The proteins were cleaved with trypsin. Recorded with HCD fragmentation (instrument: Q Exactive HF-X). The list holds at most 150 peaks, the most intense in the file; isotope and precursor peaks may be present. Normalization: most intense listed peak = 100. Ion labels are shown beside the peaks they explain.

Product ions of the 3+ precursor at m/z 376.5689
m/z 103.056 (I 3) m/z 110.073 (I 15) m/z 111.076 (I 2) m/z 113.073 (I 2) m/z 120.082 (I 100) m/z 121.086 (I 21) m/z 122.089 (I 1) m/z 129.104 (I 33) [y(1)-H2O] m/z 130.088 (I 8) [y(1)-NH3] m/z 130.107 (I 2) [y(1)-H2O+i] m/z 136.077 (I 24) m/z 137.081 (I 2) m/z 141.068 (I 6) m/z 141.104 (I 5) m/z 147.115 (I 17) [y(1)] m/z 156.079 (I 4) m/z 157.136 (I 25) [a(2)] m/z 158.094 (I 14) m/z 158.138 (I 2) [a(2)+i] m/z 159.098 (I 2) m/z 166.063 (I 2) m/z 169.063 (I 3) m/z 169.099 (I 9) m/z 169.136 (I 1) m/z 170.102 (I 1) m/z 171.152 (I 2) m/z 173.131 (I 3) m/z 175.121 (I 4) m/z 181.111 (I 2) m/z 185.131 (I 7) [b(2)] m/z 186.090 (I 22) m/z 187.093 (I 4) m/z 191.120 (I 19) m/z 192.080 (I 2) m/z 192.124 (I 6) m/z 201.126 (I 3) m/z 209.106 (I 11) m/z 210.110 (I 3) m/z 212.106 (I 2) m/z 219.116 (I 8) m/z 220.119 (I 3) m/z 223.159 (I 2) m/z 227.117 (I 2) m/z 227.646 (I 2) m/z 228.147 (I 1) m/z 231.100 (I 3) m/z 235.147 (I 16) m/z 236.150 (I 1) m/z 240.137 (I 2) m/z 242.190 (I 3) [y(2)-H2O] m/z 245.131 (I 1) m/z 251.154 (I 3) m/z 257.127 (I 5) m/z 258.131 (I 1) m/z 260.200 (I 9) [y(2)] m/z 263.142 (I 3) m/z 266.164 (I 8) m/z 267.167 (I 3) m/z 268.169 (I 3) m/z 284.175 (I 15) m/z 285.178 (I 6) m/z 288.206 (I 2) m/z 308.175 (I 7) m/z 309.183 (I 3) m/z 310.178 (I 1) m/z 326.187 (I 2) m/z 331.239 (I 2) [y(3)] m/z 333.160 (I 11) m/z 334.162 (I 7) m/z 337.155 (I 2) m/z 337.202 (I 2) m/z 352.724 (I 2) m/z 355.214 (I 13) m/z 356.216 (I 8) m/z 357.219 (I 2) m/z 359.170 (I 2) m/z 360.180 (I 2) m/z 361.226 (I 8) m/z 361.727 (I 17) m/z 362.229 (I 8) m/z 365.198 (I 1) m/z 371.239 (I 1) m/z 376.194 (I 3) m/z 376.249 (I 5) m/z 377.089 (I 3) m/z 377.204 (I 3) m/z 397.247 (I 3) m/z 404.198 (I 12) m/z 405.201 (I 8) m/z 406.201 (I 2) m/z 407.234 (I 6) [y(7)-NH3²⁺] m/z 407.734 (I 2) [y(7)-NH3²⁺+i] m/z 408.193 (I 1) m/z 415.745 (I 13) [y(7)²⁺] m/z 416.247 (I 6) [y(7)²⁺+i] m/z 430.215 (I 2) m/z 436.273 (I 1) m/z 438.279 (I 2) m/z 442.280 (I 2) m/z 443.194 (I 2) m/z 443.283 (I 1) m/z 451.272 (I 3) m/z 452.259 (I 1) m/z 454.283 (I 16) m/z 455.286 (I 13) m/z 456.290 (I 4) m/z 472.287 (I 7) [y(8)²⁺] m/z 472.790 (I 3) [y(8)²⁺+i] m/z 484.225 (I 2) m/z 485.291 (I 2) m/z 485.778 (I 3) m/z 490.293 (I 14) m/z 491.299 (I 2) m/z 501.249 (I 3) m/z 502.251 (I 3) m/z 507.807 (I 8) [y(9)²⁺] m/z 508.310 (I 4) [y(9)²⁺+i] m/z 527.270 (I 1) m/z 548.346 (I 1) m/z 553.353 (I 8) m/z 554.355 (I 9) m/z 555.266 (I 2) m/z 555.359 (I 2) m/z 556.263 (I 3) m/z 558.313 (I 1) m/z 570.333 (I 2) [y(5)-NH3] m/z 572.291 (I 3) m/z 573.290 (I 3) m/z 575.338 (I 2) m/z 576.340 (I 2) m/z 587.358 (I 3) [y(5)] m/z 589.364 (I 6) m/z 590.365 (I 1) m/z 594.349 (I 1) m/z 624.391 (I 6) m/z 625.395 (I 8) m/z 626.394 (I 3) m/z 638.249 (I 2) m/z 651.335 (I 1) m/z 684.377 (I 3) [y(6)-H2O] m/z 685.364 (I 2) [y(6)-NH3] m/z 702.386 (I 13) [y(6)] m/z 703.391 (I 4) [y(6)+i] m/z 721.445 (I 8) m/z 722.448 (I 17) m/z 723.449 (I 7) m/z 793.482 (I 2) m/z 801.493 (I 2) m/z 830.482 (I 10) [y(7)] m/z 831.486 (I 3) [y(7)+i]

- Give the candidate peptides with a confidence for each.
  LAIKDQQALK
Match confidence: confident, 99%
Lower-ranked matches: nothing close

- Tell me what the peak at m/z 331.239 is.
  Peak m/z 331.239 -> y(3): the last 3 residues (ALK), charge 1+.